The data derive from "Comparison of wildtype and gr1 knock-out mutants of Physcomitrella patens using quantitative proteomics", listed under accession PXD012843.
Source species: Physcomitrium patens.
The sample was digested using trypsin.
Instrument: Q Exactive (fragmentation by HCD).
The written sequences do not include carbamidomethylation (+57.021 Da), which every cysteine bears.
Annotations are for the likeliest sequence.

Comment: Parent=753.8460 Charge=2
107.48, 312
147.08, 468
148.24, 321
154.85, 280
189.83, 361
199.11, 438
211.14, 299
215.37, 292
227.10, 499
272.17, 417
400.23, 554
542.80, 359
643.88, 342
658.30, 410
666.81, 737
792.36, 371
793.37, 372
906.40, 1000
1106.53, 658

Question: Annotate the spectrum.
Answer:
m/z 272.17: y2 +PR
m/z 400.23: y3 +Q
m/z 792.36: y6 +NYD
m/z 906.40: y7 +N
m/z 1106.53: y9 +SI
m/z 666.81: y11++ +PE
m/z 658.30: y11-NH3++
m/z 147.08: a2
m/z 199.11: int PE-CO
m/z 227.10: int PE

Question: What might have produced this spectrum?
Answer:
#1 SSPESINNYDQPR - 0.99

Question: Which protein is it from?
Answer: Myb-like domain-containing protein (LOC112273491, A0A2K1IUS1), residues 690 to 702.

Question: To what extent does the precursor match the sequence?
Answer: A theoretical m/z of 753.8446 puts the error at +1.9 ppm.